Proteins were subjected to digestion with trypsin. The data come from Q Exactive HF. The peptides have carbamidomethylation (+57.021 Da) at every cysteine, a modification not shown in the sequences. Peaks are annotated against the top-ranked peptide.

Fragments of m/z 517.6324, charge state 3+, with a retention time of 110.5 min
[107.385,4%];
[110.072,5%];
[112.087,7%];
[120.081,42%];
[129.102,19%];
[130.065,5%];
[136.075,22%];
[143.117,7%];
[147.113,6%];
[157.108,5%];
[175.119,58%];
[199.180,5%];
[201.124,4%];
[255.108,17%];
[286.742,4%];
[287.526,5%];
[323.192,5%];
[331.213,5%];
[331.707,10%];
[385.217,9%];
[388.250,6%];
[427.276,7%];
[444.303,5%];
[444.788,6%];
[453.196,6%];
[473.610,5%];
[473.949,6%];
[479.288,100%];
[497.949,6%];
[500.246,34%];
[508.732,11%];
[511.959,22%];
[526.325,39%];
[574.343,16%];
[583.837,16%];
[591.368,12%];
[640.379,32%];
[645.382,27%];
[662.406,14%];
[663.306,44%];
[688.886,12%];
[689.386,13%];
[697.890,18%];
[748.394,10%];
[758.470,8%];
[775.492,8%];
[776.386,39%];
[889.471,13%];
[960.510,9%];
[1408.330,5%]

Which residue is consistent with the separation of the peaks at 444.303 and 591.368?
Taking the difference yields 147.065, in agreement with phenylalanine (F), residue mass 147.068.

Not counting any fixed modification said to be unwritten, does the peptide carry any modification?
The answer is no.

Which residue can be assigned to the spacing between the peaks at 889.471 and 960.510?
Gap: 71.039 | Match: alanine (A) | Residue mass: 71.037

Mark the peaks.
y1 +R 175.12
y3 +IR 444.30
y4 +F 591.37
y5 +A 662.41
y5^2 331.71
y6 +L 775.49
y6^2 388.25
y7^2 +L 444.79
y8^2 +Y 526.33
y9^2 +D 583.84
y10^2 +L 640.38
y11^3 +R 479.29
b3 +DRL 385.22
b4 +D 500.25
b5 +Y 663.31
b6 +L 776.39
b7 +L 889.47
b8 +A 960.51
b11^2 +FIR 688.89
y1-H2O 157.11
y3-NH3 427.28
y4-NH3 574.34
y5-NH3 645.38
y5-NH3^2 323.19
y6-NH3 758.47
b2-NH3 255.11
a6 748.39
precursor-NH3^3 511.96
Imm-R-NH3 112.09
Imm-F 120.08
Imm-Y 136.08
b11^2 13C 689.39

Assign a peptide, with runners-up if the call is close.
DRLDYLLAFIRR [99%]